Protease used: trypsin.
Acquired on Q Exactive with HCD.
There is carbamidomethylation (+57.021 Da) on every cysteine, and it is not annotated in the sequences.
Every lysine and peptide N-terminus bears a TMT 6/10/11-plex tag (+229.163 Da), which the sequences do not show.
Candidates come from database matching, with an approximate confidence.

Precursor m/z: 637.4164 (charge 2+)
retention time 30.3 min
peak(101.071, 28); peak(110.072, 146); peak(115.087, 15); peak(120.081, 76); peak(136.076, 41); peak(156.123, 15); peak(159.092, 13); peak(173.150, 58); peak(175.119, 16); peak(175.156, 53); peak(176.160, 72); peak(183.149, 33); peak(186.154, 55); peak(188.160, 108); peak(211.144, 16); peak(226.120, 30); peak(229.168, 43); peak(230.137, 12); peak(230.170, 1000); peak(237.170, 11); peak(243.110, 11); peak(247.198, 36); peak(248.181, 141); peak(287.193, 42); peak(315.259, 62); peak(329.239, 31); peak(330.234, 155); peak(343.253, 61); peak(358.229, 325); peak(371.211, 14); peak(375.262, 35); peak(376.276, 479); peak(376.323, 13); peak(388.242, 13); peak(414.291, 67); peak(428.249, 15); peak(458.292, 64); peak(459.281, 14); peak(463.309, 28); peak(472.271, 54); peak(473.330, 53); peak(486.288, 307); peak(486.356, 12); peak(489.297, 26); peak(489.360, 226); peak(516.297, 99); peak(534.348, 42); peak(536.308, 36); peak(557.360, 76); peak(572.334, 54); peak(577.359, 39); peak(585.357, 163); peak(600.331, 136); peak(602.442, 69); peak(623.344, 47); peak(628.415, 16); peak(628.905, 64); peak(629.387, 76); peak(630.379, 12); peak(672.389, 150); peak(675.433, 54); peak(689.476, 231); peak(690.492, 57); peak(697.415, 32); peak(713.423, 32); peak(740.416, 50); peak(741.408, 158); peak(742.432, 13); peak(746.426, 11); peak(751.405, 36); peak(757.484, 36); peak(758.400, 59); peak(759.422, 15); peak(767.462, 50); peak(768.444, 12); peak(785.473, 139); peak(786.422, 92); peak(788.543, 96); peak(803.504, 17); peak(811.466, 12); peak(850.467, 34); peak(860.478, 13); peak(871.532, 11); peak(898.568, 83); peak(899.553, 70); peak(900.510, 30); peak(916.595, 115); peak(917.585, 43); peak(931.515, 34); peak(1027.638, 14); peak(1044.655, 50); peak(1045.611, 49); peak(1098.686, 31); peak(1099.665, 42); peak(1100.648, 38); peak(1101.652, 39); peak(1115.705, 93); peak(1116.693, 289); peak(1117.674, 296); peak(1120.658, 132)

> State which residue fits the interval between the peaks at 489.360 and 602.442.
The gap amounts to 113.082; the matching residue is leucine or isoleucine (L/I) at residue mass 113.084.

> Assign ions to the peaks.
376.276  y1
489.360  y2
602.442  y3
689.476  y4
788.543  y5
358.229  b1
486.288  b2
585.357  b3
672.389  b4
785.473  b5
767.462  b5-H2O
768.444  b5-NH3
330.234  a1
458.292  a2
557.360  a3
628.415  precursor-H2O++
628.905  precursor-NH3++
428.249  internal QVSL
101.071  imm Q
230.170  tag ion

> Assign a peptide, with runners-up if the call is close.
QQVSLLK 0.99

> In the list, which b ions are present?
b1, b2, b3, b4 and b5.

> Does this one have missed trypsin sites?
No site was missed.

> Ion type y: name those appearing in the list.
y1, y2, y3, y4 and y5.

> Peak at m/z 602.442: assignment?
The signal at m/z 602.442 is annotated y3: the last 3 residues (LLK), charge 1+.